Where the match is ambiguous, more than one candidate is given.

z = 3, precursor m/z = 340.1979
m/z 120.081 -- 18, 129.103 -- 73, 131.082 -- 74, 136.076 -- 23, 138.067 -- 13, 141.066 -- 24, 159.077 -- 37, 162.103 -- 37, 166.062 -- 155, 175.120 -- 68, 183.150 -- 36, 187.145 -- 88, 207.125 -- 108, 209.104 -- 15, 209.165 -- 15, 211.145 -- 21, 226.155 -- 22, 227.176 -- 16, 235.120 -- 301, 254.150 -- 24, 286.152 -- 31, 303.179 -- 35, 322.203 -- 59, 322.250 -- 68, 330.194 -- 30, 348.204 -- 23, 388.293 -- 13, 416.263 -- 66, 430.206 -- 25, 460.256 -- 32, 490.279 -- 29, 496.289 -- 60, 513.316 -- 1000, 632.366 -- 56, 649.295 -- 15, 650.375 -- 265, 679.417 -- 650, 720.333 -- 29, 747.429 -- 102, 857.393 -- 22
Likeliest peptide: GTLPHPLQR
Confidence: 99%
Alternative assignments: n/a
PTMs: none
Molecular formula: C45H75N15O12
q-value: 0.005
Species: Homo sapiens
Neutral mass: 1017.572 Da
Order not fixed by the main ion series: G1-T2
Marked peaks: y1 = 175.120, y2 = 303.179, y3 = 416.263, y4 = 513.316, y5 = 650.375, y6 = 747.429, b2 = 159.077, y2-NH3 = 286.152, y4-NH3 = 496.289, b2-H2O = 141.066, b3-H2O = 254.150, a2 = 131.082, int(LP-CO) = 183.150, int(PH-CO) = 207.125, int(LP) = 211.145, int(PH) = 235.120, int(LPH) = 348.204

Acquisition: The origin of the sample is Homo sapiens. Conditions of this sample: material: lung tumor tissue; clinical group: non-small cell lung carcinoma; extract: MHC class I immunoprecipitation (W6/32), eluted peptides. No protease step here; the peptides were measured undigested. Spectrometer: orbitrap.